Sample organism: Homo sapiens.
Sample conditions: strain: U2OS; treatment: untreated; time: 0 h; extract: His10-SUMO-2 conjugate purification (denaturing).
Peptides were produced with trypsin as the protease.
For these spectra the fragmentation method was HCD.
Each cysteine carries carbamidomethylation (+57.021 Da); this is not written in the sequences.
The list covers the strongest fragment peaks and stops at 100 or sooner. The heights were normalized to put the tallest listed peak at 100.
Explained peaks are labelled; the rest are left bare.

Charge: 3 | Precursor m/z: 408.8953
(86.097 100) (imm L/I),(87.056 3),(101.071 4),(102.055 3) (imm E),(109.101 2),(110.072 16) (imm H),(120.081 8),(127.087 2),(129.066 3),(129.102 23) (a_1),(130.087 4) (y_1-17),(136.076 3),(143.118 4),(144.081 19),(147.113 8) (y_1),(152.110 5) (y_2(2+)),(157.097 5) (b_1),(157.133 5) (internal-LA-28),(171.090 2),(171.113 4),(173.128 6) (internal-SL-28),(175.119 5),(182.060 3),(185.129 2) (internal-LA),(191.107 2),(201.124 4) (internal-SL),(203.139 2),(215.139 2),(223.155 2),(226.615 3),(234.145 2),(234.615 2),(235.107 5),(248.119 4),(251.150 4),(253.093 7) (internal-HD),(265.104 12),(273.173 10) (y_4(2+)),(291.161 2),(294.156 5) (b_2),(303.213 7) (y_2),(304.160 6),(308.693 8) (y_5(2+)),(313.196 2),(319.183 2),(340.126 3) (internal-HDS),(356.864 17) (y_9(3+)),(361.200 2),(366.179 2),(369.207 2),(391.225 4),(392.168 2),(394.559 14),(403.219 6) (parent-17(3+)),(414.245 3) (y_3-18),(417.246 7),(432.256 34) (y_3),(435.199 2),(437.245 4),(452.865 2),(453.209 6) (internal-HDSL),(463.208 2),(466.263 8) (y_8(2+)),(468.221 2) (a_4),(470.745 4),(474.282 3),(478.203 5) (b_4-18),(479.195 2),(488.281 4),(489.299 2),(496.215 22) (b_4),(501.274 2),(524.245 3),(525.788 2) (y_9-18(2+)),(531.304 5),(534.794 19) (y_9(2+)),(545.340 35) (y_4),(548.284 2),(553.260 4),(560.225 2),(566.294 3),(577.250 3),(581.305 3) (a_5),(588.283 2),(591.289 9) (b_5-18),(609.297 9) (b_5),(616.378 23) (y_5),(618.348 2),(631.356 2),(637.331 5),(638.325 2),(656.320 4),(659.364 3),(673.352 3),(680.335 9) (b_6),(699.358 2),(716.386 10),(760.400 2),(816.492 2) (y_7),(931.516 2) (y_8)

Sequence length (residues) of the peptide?
Its length is 10 residues.

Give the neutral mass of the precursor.
Evaluating 3 × (m/z − 1.00728) gives 1223.664 Da.

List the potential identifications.
[+43.0058]-LHDSLAIERK [confident]